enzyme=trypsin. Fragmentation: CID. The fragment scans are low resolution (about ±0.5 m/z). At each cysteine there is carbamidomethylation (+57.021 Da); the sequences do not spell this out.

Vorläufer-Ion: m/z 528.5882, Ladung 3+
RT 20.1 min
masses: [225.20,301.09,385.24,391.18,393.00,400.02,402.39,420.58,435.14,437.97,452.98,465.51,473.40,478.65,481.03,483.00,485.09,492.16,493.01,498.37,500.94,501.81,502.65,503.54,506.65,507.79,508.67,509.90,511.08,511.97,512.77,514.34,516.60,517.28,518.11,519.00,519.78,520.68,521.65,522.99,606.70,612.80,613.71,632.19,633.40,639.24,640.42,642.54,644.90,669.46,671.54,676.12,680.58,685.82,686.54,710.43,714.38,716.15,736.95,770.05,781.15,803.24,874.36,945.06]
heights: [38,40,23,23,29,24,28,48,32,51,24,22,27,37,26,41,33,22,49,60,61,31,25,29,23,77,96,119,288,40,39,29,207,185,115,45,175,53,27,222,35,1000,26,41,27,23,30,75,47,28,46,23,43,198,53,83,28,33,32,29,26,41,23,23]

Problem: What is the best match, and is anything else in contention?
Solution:
#1 SHAMVLAASDSEHTK, probability 99%

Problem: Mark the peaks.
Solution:
ion	m/z
b2	225.20
y3	385.24
y4	514.34
p-18^3	522.99
b6	639.24
b7	710.43
y7	803.24
y8	874.36

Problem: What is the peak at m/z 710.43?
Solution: m/z 710.43: b7, the first 7 residues (SHAMVLA), charge 1+.

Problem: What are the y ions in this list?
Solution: y3, y4, y7 and y8.

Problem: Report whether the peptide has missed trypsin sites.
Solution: It has none.

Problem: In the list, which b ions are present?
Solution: b2, b6 and b7.